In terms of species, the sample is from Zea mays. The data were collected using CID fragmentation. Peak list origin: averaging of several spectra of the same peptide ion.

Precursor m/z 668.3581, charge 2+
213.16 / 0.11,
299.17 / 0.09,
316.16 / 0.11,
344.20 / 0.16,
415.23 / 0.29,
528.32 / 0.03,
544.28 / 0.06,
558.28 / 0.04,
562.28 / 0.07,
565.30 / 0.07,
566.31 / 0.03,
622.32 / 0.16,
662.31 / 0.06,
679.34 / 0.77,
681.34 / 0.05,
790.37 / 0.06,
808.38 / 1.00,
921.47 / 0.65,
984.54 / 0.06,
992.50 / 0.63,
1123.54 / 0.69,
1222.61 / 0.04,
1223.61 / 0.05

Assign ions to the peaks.
565.30 y4
622.32 y5 +G
679.34 y6 +G
808.38 y7 +E
921.47 y8 +L
992.50 y9 +A
1123.54 y10 +M
562.28 y10++
1222.61 y11 +V
213.16 b2 +IV
344.20 b3 +M
415.23 b4 +A
528.32 b5 +L
662.31 y6-NH3
790.37 y7-H2O
316.16 internal MAL
566.31 y4 13C
1223.61 y11 13C

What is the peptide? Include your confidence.
IVMALEGGYNLR - very high, 99%